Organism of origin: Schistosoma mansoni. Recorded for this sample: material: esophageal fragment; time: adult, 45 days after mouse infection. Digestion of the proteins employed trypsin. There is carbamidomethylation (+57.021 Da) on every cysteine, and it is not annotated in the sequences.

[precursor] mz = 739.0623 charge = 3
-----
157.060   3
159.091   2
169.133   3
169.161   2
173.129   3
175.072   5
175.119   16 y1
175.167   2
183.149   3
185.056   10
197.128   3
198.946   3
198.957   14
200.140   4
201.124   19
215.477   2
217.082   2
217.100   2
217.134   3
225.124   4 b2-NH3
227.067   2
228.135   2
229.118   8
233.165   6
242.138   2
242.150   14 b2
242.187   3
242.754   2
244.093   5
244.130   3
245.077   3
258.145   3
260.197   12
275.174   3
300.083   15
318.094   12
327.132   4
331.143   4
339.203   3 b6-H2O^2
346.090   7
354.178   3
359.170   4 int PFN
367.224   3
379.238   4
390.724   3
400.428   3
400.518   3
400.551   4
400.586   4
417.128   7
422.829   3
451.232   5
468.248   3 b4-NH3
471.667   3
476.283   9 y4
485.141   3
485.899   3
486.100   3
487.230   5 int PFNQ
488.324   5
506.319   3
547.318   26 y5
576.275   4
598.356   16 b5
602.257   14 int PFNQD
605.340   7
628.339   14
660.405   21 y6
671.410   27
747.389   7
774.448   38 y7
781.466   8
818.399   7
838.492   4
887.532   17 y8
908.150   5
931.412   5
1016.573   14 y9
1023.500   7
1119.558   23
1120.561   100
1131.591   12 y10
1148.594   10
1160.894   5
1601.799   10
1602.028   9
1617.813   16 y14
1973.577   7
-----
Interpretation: IQDKIPFNQDELNLASTLR
How sure: firm, 99%
Modified residues: none; Formula: C97H159N27O32; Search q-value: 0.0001; Precursor neutral mass: 2214.165 Da